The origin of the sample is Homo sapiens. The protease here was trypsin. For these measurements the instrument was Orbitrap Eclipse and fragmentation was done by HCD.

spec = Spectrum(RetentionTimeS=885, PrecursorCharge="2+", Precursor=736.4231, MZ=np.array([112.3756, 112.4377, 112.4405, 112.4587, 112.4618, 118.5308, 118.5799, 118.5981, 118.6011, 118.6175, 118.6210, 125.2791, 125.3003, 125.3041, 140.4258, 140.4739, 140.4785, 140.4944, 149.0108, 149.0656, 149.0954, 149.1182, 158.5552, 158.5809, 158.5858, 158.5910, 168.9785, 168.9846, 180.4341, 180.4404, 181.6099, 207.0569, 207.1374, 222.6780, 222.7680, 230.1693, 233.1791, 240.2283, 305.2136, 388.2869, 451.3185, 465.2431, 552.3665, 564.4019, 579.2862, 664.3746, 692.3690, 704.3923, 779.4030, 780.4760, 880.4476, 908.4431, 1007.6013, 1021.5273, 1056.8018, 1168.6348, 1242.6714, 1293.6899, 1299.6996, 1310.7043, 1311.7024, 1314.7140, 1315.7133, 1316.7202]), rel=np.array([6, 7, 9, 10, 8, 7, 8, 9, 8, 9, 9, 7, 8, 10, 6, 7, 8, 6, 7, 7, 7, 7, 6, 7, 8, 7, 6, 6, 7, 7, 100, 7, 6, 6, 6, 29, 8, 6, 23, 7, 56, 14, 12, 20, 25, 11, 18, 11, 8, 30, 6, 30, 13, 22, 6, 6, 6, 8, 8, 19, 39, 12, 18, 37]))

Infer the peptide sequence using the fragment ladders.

The precursor at m/z 736.4231 with charge 2+ has a neutral mass of 1470.832 Da.

y series, C-terminal end first, starting from the mass of water plus a proton (19.018):
y1 451.3185: +432.3007 = K(+304.21)
y2 564.4019: +113.0834 = L/I
y4 780.4760: +216.0741 = a gap that could be D + T, or E + S
y6 1007.6013: +227.1253 = a gap that could be A + R, or L/I + N, or Q + V
Between the last y ion and the whole peptide (MH+): 464.24 = C(+57.02) with the terminal +304.21

b ions in order from the N-terminus, measured from a proton (1.007):
b1 465.2431: +464.2358 = C(+57.02) with the terminal +304.21
b2 579.2862: +114.0431 = N
b3 692.3690: +113.0828 = L/I
b4 779.4030: +87.0340 = S
b5 908.4431: +129.0401 = E
b6 1021.5273: +113.0842 = L/I
From the final b ion to the full peptide (MH+, water subtracted): 432.30 = K(+304.21)

Peptide matched to the spectrum: [+304.2071]-C[+57.0215]NISEIK[+304.2071], computed mass 1470.836 Da. Caveat: nothing in these steps tells L from I.

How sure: almost certain, 99%
Peak annotations:
mz,ion
305.2136,whole tag
451.3185,y_1
465.2431,b_1
564.4019,y_2
579.2862,b_2
664.3746,a_3
692.3690,b_3
779.4030,b_4
780.4760,y_4
880.4476,a_5
908.4431,b_5
1007.6013,y_6
1021.5273,b_6